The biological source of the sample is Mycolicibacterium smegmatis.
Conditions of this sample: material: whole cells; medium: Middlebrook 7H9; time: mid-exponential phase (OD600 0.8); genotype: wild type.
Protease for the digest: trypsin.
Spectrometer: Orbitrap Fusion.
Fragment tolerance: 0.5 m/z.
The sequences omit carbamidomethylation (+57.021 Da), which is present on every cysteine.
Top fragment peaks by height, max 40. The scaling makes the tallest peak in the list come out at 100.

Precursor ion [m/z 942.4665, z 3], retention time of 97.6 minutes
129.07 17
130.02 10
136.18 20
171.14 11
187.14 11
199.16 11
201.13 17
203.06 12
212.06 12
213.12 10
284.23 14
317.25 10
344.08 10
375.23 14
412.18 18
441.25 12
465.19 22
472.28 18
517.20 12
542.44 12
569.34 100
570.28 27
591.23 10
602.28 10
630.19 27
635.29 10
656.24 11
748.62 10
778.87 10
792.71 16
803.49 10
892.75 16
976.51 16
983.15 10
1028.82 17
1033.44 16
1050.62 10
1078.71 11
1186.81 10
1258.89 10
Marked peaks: 129.07 y1-18, 136.18 immonium Y, 171.14 b2-18, 317.25 b3, 375.23 y3, 472.28 y4, 569.34 y5, 570.28 y5 M+1, 630.19 b13(2+) or b6-18, 1033.44 y9
Candidate: TSQMSIVDLGGGLGISYLPHDDPPPMK (confidence 60%)
Observed mass: 2824.378 Da